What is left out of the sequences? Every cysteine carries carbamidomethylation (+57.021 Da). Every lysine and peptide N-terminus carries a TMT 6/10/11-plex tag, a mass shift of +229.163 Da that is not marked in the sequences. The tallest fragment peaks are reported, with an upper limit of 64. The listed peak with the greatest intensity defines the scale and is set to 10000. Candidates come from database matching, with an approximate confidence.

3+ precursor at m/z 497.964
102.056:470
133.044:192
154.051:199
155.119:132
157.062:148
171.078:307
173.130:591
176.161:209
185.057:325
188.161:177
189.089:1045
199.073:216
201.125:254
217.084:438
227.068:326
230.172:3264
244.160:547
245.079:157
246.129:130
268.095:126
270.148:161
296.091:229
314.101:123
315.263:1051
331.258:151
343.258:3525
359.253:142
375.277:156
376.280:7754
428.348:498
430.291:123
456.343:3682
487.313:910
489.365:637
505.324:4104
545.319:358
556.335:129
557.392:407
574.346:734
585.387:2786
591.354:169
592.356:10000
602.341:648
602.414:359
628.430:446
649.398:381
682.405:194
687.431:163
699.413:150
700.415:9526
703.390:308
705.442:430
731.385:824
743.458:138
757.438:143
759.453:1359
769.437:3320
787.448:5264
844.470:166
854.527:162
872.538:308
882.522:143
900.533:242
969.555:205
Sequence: LIEDSLSEK
Probability correct: 99%
Modifications: only the fixed ones
Calculated mass: 1490.8598 Da
Matched intensity: 89%
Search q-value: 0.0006
Protein's organism: Desulfitobacterium hafniense
Neutral mass: 1490.870 Da
Residues whose order the peaks leave open: none
Assignments:
102.056:470 <imm E>
133.044:192 <none>
154.051:199 <none>
155.119:132 <none>
157.062:148 <none>
171.078:307 <none>
173.130:591 <internal-SL-28>
176.161:209 <none>
185.057:325 <none>
188.161:177 <none>
189.089:1045 <internal-SE-28>
199.073:216 <internal-SE-18>
201.125:254 <internal-SL>
217.084:438 <internal-SE>
227.068:326 <internal-ED-18>
230.172:3264 <cleaved tag>
244.160:547 <y2-18^2>
245.079:157 <internal-ED>
246.129:130 <none>
268.095:126 <none>
270.148:161 <none>
296.091:229 <none>
314.101:123 <none>
315.263:1051 <a1>
331.258:151 <none>
343.258:3525 <b1>
359.253:142 <y1-17>
375.277:156 <none>
376.280:7754 <y1>
428.348:498 <a2>
430.291:123 <none>
456.343:3682 <b2>
487.313:910 <y2-18>
489.365:637 <none>
505.324:4104 <y2>
545.319:358 <none>
556.335:129 <none>
557.392:407 <a3>
574.346:734 <y3-18>
585.387:2786 <b3>
591.354:169 <none>
592.356:10000 <y3>
602.341:648 <none>
602.414:359 <none>
628.430:446 <none>
649.398:381 <none>
682.405:194 <b4-18>
687.431:163 <y4-18>
699.413:150 <none>
700.415:9526 <b4>
703.390:308 <none>
705.442:430 <y4>
731.385:824 <none>
743.458:138 <none>
757.438:143 <none>
759.453:1359 <a5>
769.437:3320 <b5-18>
787.448:5264 <b5>
844.470:166 <none>
854.527:162 <none>
872.538:308 <a6>
882.522:143 <b6-18>
900.533:242 <b6>
969.555:205 <b7-18>

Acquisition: Source organism: Desulfitobacterium hafniense DCB-2. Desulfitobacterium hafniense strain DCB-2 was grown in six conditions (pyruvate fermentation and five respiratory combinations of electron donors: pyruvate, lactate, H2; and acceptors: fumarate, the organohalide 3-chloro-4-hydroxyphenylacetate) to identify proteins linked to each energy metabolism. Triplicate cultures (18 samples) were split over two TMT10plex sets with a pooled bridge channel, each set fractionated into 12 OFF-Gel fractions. Conditions of this sample: strain: DCB-2; material: cells; extract: OFF-Gel peptide fraction; fraction: 01. Protease: trypsin. Data were collected with HCD fragmentation on Orbitrap Fusion Lumos.